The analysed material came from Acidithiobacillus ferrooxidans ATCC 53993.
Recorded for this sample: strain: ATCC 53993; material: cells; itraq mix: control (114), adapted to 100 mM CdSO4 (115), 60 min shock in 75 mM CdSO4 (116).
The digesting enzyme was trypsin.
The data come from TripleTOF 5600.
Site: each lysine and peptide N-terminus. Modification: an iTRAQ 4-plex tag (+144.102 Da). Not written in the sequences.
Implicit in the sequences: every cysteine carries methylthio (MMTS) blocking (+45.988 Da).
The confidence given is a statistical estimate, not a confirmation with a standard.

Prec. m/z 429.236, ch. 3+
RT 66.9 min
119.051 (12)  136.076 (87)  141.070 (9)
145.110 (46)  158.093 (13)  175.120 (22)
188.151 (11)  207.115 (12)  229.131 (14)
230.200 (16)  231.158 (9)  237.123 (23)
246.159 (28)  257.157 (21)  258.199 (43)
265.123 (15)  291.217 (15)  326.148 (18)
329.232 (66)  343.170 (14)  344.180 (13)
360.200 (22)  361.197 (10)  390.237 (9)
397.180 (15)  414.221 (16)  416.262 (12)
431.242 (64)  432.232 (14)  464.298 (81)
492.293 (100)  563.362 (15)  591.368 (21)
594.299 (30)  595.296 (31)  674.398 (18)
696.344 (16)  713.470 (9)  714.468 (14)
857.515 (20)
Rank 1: LAYVTYANAR
Match confidence: 99%
Chemical formula: C56[13C]3H92N15[15N]O16; Calculated monoisotopic mass: 1284.6948 Da; Backbone bonds with an ion: 8 of 9
Peaks accounted for:
m/z 492.293: b3
m/z 136.076: immonium Y
m/z 464.298: a3
m/z 329.232: b2
m/z 431.242: y4
m/z 145.110: whole tag
m/z 594.299: y5
m/z 246.159: y2
m/z 360.200: y3
m/z 175.120: y1
m/z 591.368: b4
m/z 674.398: b5-H2O
m/z 230.200: a1
m/z 229.131: y2-NH3
m/z 343.170: y3-NH3
m/z 158.093: y1-NH3